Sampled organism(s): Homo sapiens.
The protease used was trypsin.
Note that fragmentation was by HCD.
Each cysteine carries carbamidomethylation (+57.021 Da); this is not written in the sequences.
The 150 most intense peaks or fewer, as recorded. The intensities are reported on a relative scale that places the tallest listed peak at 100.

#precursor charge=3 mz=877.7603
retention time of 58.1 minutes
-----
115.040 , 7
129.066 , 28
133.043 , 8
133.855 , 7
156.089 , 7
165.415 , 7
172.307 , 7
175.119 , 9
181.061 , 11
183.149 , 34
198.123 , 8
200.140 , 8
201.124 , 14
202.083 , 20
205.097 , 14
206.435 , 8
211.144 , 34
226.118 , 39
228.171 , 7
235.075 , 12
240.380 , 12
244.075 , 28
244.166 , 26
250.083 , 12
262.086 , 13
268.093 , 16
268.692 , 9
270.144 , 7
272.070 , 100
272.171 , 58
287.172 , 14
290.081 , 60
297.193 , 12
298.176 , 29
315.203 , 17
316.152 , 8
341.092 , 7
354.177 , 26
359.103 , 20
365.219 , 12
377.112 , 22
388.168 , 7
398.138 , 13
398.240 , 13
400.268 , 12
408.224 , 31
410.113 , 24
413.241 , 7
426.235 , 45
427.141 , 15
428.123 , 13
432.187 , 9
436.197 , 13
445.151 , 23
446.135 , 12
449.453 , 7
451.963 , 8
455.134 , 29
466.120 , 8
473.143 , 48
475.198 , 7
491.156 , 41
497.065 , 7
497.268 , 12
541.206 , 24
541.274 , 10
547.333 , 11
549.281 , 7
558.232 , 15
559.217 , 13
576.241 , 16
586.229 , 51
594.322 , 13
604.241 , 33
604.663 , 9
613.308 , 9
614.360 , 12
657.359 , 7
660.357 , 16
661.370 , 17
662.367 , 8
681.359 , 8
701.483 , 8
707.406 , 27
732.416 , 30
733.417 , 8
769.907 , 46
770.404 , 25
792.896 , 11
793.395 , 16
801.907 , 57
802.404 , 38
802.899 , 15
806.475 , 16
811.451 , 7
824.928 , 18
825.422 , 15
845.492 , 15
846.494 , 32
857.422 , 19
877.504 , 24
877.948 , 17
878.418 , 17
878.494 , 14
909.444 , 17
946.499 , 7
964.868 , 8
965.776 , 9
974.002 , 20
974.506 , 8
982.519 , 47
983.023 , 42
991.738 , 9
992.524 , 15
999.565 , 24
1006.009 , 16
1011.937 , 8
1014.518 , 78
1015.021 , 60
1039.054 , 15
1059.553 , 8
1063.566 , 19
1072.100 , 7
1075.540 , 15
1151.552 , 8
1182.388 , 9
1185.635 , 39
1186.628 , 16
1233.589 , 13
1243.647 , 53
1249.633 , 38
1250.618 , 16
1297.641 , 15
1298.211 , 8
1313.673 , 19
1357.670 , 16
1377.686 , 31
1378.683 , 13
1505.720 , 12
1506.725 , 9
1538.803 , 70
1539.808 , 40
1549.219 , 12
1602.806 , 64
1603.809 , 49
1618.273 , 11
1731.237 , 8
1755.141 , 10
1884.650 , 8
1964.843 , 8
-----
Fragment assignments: 175.119 [y1 +R], 272.171 [y2 +P], 400.268 [y3 +K], 547.333 [y4 +F], 661.370 [y5 +N], 732.416 [y6 +A], 845.492 [y7 +L], 992.524 [y8 +M(ox)], 1063.566 [y9 +A], 1249.633 [y11 +GE], 1377.686 [y12 +Q], 1602.806 [y14 +PQ], 801.907 [y14++], 909.444 [y16++ +SQ], 1014.518 [y18++ +PL], 290.081 [b2 +EC], 377.112 [b3 +S], 491.156 [b4 +N], 604.241 [b5 +I], 999.565 [y9-CH4SO], 1185.635 [y11-CH4SO], 1538.803 [y14-CH4SO], 769.907 [y14-CH4SO++], 792.896 [y14-H2O++], 793.395 [y14-NH3++], 857.422 [y15-NH3++], 982.519 [y18-CH4SO++], 1006.009 [y18-NH3++], 272.070 [b2-H2O], 359.103 [b3-H2O], 473.143 [b4-H2O], 586.229 [b5-H2O], 262.086 [a2], 576.241 [a5], 298.176 [PLS internal], 354.177 [QPQ internal], 426.235 [PLSQ internal], 475.198 [CSNI internal], 133.043 [immonium C(cam)], 662.367 [y5 M+1], 733.417 [y6 M+1], 770.404 [y14-CH4SO++ M+1], 802.404 [y14++ M+1], 802.899 [y14++ M+2], 983.023 [y18-CH4SO++ M+1], 1015.021 [y18++ M+1], 1186.628 [y11-CH4SO M+1], 1378.683 [y12 M+1], 1539.808 [y14-CH4SO M+1], 1603.809 [y14 M+1]
Leading candidate: ECSNIPLSQPQQGEAM(ox)LANFKPR
Probability: 0.99
Chemical formula: C111H179N33O37S2
Calculated monoisotopic mass: 2630.2581 Da
Bond coverage: 17 of 22
From protein: Gigaxonin (GAN, Q9H2C0)
Organism: Homo sapiens
Neutral mass: 2630.259 Da
Order not shown by the fragments: E1-C2, P6-L7, S8-Q9, P10-Q11, G13-E14